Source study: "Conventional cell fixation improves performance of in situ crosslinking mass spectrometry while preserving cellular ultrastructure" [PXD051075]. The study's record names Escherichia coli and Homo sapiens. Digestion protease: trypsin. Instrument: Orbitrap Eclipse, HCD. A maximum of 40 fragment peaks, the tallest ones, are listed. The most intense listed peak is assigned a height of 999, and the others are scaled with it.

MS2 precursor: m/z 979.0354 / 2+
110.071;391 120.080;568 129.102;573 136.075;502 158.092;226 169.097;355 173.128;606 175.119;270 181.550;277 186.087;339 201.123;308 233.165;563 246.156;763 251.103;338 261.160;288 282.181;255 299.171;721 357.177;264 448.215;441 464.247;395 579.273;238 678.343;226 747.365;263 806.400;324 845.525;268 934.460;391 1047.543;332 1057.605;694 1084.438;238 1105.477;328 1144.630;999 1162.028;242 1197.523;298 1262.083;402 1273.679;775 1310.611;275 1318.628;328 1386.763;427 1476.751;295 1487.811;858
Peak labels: 136.075 = Imm-Y, 158.092 = y1-NH3, 175.119 = y1, 282.181 = PAI internal, 357.177 = b4, 845.525 = y6, 1057.605 = y8, 1144.630 = y9, 1273.679 = y10, 1386.763 = y11, 1487.811 = y12
Ranking:
#1 STPAITLESPDIK[Propionyl]YPLR	80%
Observed mass: 1956.056 Da